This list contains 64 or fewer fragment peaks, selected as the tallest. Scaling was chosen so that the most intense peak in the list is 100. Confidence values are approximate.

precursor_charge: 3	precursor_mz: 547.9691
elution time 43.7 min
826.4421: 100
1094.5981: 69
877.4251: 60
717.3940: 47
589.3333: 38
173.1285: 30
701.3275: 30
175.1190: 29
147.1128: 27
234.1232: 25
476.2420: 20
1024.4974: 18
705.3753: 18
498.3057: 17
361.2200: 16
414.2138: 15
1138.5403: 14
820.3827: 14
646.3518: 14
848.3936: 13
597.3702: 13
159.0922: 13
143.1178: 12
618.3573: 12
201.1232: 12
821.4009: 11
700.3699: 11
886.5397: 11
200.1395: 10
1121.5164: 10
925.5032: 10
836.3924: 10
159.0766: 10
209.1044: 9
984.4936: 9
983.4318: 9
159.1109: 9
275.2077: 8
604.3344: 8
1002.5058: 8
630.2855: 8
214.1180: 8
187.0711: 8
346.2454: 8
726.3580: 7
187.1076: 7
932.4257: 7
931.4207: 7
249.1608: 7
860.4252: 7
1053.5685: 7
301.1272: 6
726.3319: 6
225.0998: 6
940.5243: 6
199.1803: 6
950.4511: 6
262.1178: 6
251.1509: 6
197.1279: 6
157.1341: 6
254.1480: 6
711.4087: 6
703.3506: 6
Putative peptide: RLVEVGGDVQLDSVR [99%]
Modified residues: none
Calculated mass: 1640.8846 Da
Error: +0.5 ppm
Bonds covered: 9 of 14
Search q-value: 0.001
Protein: Galectin-7 (LGALS7, P47929)
Neutral mass: 1640.885 Da
Specificity: one end was not made by the enzyme
Fragment assignments:
| m/z | ion |
|---|---|
| 175.1190 | y1 |
| 214.1180 | internal VGG |
| 361.2200 | y3 |
| 476.2420 | y4 |
| 498.3057 | b4 |
| 589.3333 | y5 |
| 597.3702 | b5 |
| 700.3699 | y6-NH3 |
| 711.4087 | b7 |
| 717.3940 | y6 |
| 826.4421 | b8 |
| 925.5032 | b9 |
| 1053.5685 | b10 |

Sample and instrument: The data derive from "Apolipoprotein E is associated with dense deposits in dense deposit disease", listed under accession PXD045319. organism=Homo sapiens. The sample: material: laser-microdissected glomeruli (FFPE kidney biopsy); clinical group: dense deposit disease. The digest was prepared with trypsin.